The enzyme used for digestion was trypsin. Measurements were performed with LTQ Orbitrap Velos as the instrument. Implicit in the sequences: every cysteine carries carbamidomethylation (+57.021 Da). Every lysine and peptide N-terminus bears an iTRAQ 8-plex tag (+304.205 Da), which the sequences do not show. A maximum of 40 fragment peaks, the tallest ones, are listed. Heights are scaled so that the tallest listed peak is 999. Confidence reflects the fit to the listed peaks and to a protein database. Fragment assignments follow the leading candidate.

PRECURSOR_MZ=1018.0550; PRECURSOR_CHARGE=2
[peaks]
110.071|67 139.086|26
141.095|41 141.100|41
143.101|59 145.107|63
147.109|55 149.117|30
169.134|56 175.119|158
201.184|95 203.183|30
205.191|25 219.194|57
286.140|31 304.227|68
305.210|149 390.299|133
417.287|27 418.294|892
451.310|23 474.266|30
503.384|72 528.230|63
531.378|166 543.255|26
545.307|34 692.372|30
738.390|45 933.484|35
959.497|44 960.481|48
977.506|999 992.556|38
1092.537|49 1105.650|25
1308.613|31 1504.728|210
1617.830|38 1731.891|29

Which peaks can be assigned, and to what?
977.506 (y9); 418.294 (b1); 1504.728 (y14); 531.378 (b2); 175.119 (y1); 305.210 (cleaved tag); 390.299 (a1); 503.384 (a2); 528.230 (int PVSED); 1092.537 (y10); 960.481 (y9-NH3); 959.497 (y9-H2O); 1617.830 (y15); 545.307 (y5); 286.140 (int PST); 1308.613 (y12); 692.372 (y6); 474.266 (y4)

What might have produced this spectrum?
LIPVSEDPSTFAGIER
Assignment confidence: high, 99%

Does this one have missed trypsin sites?
None were missed.

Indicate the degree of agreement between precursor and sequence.
The deviation from the calculated m/z of 1018.0543 is +0.7 ppm.

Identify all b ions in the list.
b1 and b2.

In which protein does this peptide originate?
P-type Ca(2+) transporter (ATPase1-2B, B7FU88), residues 1029 to 1044.